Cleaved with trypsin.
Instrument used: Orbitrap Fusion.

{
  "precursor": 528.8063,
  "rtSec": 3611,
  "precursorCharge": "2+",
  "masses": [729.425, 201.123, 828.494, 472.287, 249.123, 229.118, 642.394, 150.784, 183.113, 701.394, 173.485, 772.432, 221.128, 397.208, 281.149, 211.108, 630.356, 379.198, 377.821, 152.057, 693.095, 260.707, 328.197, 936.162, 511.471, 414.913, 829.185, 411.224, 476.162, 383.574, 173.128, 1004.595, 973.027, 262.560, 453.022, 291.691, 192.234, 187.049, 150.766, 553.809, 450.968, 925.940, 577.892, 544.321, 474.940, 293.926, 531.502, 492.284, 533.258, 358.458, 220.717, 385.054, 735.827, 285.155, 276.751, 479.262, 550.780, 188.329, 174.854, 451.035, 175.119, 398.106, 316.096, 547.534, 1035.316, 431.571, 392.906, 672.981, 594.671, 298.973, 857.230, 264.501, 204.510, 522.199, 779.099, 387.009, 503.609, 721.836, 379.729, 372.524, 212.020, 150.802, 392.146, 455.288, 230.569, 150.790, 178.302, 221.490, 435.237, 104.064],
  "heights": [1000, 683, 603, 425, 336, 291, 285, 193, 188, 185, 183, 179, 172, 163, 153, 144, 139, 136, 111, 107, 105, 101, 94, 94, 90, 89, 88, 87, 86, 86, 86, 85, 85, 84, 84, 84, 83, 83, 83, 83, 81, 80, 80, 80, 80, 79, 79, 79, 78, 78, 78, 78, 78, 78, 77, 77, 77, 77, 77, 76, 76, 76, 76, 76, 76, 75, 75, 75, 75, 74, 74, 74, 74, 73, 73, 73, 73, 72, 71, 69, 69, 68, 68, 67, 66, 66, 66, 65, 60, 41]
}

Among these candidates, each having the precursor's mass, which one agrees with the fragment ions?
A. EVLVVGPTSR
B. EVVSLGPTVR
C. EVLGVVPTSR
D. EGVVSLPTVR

B, that is, EVVSLGPTVR.

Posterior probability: 99%
Identified fragments:
| m/z | ion |
|---|---|
| 175.119 | y1+ |
| 472.287 | y4+ |
| 642.394 | y6+ |
| 729.425 | y7+ |
| 828.494 | y8+ |
| 229.118 | b2+ |
| 211.108 | b2-H2O+ |
| 397.208 | b4-H2O+ |
| 201.123 | a2+ |